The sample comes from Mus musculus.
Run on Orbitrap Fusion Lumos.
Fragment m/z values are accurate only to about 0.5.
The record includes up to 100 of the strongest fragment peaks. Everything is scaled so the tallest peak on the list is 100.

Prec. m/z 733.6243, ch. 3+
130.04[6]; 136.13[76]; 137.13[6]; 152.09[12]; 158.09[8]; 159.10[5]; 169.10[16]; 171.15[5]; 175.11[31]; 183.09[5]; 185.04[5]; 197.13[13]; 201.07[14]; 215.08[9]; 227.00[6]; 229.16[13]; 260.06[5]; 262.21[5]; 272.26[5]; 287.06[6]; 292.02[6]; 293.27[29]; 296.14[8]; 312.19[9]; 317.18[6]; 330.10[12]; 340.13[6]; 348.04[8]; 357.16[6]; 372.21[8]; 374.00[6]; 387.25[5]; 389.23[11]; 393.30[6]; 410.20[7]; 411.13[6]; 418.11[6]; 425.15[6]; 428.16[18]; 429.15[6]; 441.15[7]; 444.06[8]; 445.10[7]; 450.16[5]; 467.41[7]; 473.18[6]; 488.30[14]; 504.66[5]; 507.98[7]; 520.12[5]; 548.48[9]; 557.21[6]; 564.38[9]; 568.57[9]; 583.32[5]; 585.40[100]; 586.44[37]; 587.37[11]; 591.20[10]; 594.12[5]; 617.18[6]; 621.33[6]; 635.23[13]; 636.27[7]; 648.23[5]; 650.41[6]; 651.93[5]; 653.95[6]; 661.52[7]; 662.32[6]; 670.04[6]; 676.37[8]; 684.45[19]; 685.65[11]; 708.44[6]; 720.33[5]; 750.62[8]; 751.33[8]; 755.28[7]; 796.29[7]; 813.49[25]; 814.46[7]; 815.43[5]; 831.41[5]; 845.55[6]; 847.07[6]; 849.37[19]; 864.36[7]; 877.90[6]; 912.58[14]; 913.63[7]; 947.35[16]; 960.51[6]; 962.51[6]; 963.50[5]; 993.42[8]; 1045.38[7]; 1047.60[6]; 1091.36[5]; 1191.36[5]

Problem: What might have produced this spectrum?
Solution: AVDS[+79.9663]S[+79.9663]S[+79.9663]EEIEVEVPVVDR
Estimated confidence: 99%

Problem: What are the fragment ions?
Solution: 158.09 (y1-NH3), 171.15 (b2), 175.11 (y1), 293.27 (y5(2+)), 372.21 (y3-NH3), 389.23 (y3), 488.30 (y4), 585.40 (y5), 586.44 (y5 iso1), 635.23 (b10-H2O(2+)), 684.45 (y6), 813.49 (y7), 814.46 (y7 iso1), 912.58 (y8), 913.63 (y8 iso1), 947.35 (b8-H3PO4), 1045.38 (b8)

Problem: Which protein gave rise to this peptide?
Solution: Soluble lamin-associated protein of 75 kDa (Fam169a, Q5XG69), residues 627 to 644.

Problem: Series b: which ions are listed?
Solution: b2 and b8.

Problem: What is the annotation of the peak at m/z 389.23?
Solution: The peak at m/z 389.23 is y3: the last 3 residues (VDR), charge 1+.

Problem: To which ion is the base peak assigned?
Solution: Assignment for m/z 585.40: y5, i.e. the last 5 residues (PVVDR), charge 1+.